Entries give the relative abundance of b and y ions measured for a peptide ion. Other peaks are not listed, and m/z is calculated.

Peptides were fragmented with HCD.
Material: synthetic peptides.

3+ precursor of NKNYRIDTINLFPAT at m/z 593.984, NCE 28
(120.07, 15) (y1)
(191.10, 5) (y2)
(243.15, 3) (b2)
(288.16, 100) (y3)
(357.19, 1) (b3)
(435.22, 4) (y4)
(452.74, 1) (b7(2+))
(503.26, 3) (b8(2+))
(559.80, 8) (b9(2+))
(616.82, 77) (b10(2+))
(673.36, 99) (b11(2+))
(676.35, 3) (b5)
(746.90, 51) (b12(2+))
(789.44, 1) (b6)
(795.43, 2) (b13(2+))
(830.94, 3) (b14(2+))
(904.46, 2) (b7)
(991.51, 1) (y9)
(1005.51, 1) (b8)
(1104.59, 1) (y10)
(1118.60, 2) (b9)
(1232.64, 4) (b10)
(1345.72, 5) (b11)
(1492.79, 1) (b12)

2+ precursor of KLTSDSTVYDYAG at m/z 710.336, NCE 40
(147.08, 88) (y2)
(242.19, 26) (b2)
(310.14, 17) (y3)
(343.23, 26) (b3)
(430.27, 8) (b4)
(545.29, 62) (b5)
(632.33, 22) (b6)
(733.37, 100) (b7)
(832.44, 100) (b8)
(995.50, 15) (b9)
(1110.53, 85) (b10)

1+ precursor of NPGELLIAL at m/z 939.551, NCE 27
(212.10, 4) (b2)
(269.12, 4) (b3)
(398.17, 33) (b4)
(511.25, 54) (b5)
(624.34, 100) (b6)
(737.42, 46) (b7)
(808.46, 22) (b8)
(825.51, 9) (y8)

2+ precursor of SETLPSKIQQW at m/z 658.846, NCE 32
(205.10, 16) (y1)
(217.08, 63) (b2)
(318.13, 69) (b3)
(333.16, 8) (y2)
(431.21, 3) (b4)
(443.74, 16) (y7(2+))
(461.21, 6) (y3)
(500.28, 1) (y8(2+))
(574.30, 2) (y4)
(702.39, 6) (y5)
(789.43, 7) (y6)
(856.48, 6) (b8)
(886.48, 100) (y7)
(984.54, 6) (b9)
(999.56, 7) (y8)
(1100.61, 5) (y9)
(1112.59, 3) (b10)

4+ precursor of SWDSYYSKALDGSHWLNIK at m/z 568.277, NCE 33
(147.11, 46) (y1)
(260.20, 21) (y2)
(274.12, 100) (b2)
(374.24, 30) (y3)
(389.15, 13) (b3)
(405.73, 37) (y6(2+))
(449.25, 8) (y7(2+))
(461.26, 2) (y12(3+))
(477.76, 60) (y8(2+))
(487.32, 32) (y4)
(490.27, 3) (y13(3+))
(535.27, 15) (y9(2+))
(544.62, 23) (y14(3+))
(591.82, 21) (y10(2+))
(598.98, 30) (y15(3+))
(627.34, 44) (y11(2+))
(627.99, 27) (y16(3+))
(666.33, 78) (y17(3+))
(673.40, 68) (y5)
(691.38, 29) (y12(2+))
(734.90, 71) (y13(2+))
(810.46, 15) (y6)
(816.43, 59) (y14(2+))
(897.49, 5) (y7)
(897.96, 17) (y15(2+))
(941.48, 9) (y16(2+))
(954.52, 23) (y8)
(998.99, 5) (y17(2+))
(1069.54, 27) (y9)
(1182.63, 15) (y10)
(1253.66, 16) (y11)

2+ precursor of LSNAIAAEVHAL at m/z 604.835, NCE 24
(132.10, 1) (y1)
(201.12, 12) (b2)
(203.14, 2) (y2)
(315.17, 18) (b3)
(340.20, 17) (y3)
(386.20, 70) (b4)
(412.24, 2) (y8(2+))
(439.27, 9) (y4)
(447.76, 1) (y9(2+))
(499.29, 27) (b5)
(503.77, 3) (b10(2+))
(504.78, 6) (y10(2+))
(539.29, 4) (b11(2+))
(548.29, 3) (y11(2+))
(568.31, 14) (y5)
(570.32, 8) (b6)
(639.35, 34) (y6)
(641.36, 3) (b7)
(710.38, 100) (y7)
(770.40, 1) (b8)
(823.47, 43) (y8)
(869.47, 1) (b9)
(894.50, 12) (y9)
(1006.53, 1) (b10)
(1008.55, 10) (y10)
(1077.57, 1) (b11)
(1095.58, 6) (y11)

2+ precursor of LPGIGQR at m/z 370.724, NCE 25
(175.12, 1) (y1)
(211.14, 3) (b2)
(237.15, 1) (y4(2+))
(268.17, 2) (b3)
(303.18, 1) (y2)
(314.18, 100) (y6(2+))
(360.20, 8) (y3)
(381.25, 1) (b4)
(473.28, 4) (y4)
(530.30, 31) (y5)
(627.36, 19) (y6)

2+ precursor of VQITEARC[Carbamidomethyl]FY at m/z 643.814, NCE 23
(182.08, 5) (y1)
(228.13, 89) (b2)
(329.15, 4) (y2)
(341.22, 19) (b3)
(423.18, 1) (y6(2+))
(442.27, 6) (b4)
(473.71, 1) (y7(2+))
(479.74, 6) (b8(2+))
(489.18, 2) (y3)
(530.25, 5) (y8(2+))
(553.28, 13) (b9(2+))
(571.31, 3) (b5)
(594.28, 9) (y9(2+))
(642.35, 2) (b6)
(645.28, 8) (y4)
(716.32, 15) (y5)
(798.45, 4) (b7)
(845.36, 18) (y6)
(946.41, 68) (y7)
(958.48, 6) (b8)
(1059.49, 100) (y8)
(1105.55, 5) (b9)
(1187.55, 2) (y9)

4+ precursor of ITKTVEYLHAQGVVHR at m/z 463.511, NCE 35
(156.59, 3) (y2(2+))
(175.12, 100) (y1)
(206.13, 6) (y3(2+))
(215.14, 17) (b2)
(301.84, 4) (y8(3+))
(312.18, 30) (y2)
(386.22, 17) (b10(3+))
(411.25, 39) (y3)
(444.28, 3) (b4)
(452.25, 40) (y8(2+))
(508.79, 10) (y9(2+))
(510.31, 6) (y4)
(546.30, 8) (y14(3+))
(567.34, 26) (y5)
(590.32, 16) (y10(2+))
(654.84, 19) (y11(2+))
(671.36, 5) (b12(2+))
(672.39, 3) (b6)
(695.39, 26) (y6)
(704.38, 13) (y12(2+))
(754.90, 23) (y13(2+))
(766.43, 39) (y7)
(770.43, 12) (b14(2+))
(903.49, 17) (y8)
(1016.57, 6) (y9)

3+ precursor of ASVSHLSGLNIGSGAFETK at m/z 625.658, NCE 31
(147.11, 8) (y1)
(159.08, 6) (b2)
(248.16, 11) (y2)
(258.14, 2) (b3)
(370.18, 2) (y7(2+))
(377.20, 6) (y3)
(426.73, 3) (b9(2+))
(482.24, 4) (b5)
(483.75, 14) (b10(2+))
(512.26, 2) (y10(2+))
(524.27, 13) (y4)
(540.30, 5) (b11(2+))
(568.80, 2) (y11(2+))
(568.81, 2) (b12(2+))
(595.31, 21) (y5)
(595.32, 21) (b6)
(612.32, 2) (b13(2+))
(652.33, 22) (y6)
(682.35, 5) (b7)
(739.36, 42) (y7)
(739.37, 42) (b8)
(796.38, 100) (y8)
(809.42, 2) (y16(2+))
(852.46, 23) (b9)
(909.47, 13) (y9)
(966.50, 58) (b10)
(1023.51, 7) (y10)
(1079.58, 2) (b11)